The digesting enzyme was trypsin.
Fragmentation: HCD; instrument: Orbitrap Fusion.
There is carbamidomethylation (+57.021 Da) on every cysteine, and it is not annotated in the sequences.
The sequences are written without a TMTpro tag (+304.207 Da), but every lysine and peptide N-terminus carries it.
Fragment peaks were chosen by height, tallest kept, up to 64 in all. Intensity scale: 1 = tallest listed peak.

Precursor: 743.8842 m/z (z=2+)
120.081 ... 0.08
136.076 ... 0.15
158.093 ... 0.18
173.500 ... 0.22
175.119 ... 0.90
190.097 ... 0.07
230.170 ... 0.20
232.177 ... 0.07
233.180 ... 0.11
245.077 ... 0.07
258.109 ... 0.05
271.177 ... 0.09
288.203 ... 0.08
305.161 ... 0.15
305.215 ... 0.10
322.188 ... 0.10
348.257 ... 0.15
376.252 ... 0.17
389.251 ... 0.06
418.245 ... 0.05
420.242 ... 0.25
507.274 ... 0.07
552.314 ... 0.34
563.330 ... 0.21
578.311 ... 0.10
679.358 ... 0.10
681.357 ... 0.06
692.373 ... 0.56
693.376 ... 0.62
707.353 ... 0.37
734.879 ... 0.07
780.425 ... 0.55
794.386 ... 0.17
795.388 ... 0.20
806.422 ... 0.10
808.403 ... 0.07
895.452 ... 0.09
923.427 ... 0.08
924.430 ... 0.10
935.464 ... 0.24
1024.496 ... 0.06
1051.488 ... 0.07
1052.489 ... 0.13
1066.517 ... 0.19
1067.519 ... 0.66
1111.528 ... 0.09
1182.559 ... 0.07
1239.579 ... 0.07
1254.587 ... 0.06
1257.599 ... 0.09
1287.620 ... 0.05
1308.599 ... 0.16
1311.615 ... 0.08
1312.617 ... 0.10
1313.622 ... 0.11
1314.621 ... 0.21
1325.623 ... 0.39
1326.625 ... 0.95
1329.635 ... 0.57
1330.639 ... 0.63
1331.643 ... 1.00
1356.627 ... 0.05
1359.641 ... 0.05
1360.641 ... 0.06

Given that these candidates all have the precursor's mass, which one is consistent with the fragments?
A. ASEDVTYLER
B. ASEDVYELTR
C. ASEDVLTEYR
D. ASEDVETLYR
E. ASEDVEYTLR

E: ASEDVEYTLR. b and y ions matched: 9 for A, 10 for B, 9 for C, 11 for D and 13 for E.

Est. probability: 0.90
What each peak is:
y1	175.119
y2	288.203
y3	389.251
y4	552.314
y5	681.357
y6	780.425
y7	895.452
y8	1024.496
y9	1111.528
b1	376.252
b4	707.353
b5	806.422
b6	935.464
y1-17	158.093
y2-17	271.177
a1	348.257
p-18^2	734.879
Y immonium	136.076
intact tag	305.215
Probable second peptide in the scan: DSATDEQLFR/2 at m/z 743.38, with y2 322.188, b2 507.274, y4 563.330, b3 578.311, b4 679.358, y5 692.373, b5 794.386, b6 923.427, b7 1051.488, y9 1066.517